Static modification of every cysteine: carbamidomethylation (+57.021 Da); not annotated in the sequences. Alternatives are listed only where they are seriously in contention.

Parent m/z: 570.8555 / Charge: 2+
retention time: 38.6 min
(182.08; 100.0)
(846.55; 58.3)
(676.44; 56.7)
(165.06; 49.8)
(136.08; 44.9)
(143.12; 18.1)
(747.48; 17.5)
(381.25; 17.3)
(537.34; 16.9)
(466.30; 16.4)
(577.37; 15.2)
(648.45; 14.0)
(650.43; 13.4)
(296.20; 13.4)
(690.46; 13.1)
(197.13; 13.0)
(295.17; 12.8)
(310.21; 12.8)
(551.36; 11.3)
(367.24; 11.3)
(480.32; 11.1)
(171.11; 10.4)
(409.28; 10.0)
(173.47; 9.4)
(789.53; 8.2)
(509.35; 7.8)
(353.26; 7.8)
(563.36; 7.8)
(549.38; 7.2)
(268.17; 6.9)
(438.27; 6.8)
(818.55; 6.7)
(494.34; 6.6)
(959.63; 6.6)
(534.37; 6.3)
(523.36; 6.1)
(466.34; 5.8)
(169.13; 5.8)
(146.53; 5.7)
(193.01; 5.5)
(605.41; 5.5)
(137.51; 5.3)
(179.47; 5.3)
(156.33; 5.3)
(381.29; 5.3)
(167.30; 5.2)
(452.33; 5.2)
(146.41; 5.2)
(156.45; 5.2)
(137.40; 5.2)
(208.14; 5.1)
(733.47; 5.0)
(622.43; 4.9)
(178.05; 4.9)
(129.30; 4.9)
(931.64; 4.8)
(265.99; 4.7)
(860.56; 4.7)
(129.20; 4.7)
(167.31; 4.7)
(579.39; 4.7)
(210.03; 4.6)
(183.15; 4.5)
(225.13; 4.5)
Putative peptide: VPVIGPILGLY
Est. probability: 98%
PTMs: none | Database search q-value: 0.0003 | Protein match: Putative hydroxylamine oxidoreductase hao (hao, Q1Q5N7) | Taxon: Kuenenia stuttgartiensis | Order not shown by the fragments: V1-P2
Assignments:
mz,ion
182.08,y1+
295.17,y2+
197.13,b2+
296.20,b3+
409.28,b4+
466.30,b5+
563.36,b6+
676.44,b7+
789.53,b8+
846.55,b9+
959.63,b10+
169.13,a2+
381.29,a4+
648.45,a7+
818.55,a9+
931.64,a10+
143.12,internal IG-CO
171.11,internal IG
268.17,internal IGP
310.21,internal PVI
367.24,internal PVIG
381.25,internal IGPI
494.34,internal PILGL
577.37,internal PVIGPI
136.08,imm. Y

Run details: Material from Candidatus Kuenenia stuttgartensis was analysed. Cleaved with trypsin. These are HCD spectra acquired on Orbitrap Fusion.